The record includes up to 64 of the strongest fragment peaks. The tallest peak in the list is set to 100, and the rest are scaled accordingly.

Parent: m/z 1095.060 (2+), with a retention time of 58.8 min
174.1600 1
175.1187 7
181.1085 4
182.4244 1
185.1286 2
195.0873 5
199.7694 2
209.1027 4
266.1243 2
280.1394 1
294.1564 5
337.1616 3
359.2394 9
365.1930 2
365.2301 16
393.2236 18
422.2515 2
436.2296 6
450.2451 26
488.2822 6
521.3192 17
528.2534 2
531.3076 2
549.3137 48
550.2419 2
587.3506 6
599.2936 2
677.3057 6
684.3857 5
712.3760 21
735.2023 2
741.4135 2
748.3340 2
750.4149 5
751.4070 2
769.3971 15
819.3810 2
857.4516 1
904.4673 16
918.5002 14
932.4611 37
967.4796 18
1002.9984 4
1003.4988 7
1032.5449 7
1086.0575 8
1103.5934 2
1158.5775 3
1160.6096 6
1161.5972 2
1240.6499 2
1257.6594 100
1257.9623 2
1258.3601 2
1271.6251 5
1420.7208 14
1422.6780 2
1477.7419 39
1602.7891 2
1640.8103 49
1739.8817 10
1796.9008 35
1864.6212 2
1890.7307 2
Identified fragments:
175.1187 → y1 +R
359.2394 → y3 +AI
488.2822 → y4 +E
587.3506 → y5 +V
750.4149 → y6 +Y
918.5002 → y8 +PA
1032.5449 → y9 +N
1103.5934 → y10 +A
1160.6096 → y11 +G
1257.6594 → y12 +P
1420.7208 → y13 +Y
1477.7419 → y14 +G
1640.8103 → y15 +Y
1739.8817 → y16 +V
1796.9008 → y17 +G
967.4796 → y18^2 +H
1002.9984 → y19^2 +A
185.1286 → b2 +IA
393.2236 → b4 +AH
450.2451 → b5 +G
549.3137 → b6 +V
712.3760 → b7 +Y
769.3971 → b8 +G
932.4611 → b9 +Y
1271.6251 → b13
531.3076 → b6-H2O
1422.6780 → b15-NH3
365.2301 → a4
422.2515 → a5
521.3192 → a6
684.3857 → a7
904.4673 → a9
1086.0575 → prec-H2O^2
181.1085 → internal AH-CO
195.0873 → internal HG
209.1027 → internal AH
266.1243 → internal AHG
280.1394 → internal AAH
294.1564 → internal HGV
337.1616 → internal AAHG
365.1930 → internal AHGV
1003.4988 → y19^2 13C
Interpretation: IAAHGVYGYPGANPAYVEAIR
Estimated probability: 0.99
Modifications: none
Bond coverage: 17 of 20
Organism: Paracoccus denitrificans
Observed mass: 2188.105 Da

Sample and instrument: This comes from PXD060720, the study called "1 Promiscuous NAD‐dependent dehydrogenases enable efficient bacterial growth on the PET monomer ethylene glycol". Sample source (organism): Paracoccus denitrificans SD1. Conditions of this sample: material: cells. Cleaved with trypsin. Instrument and fragmentation method: Orbitrap Exploris 480, HCD.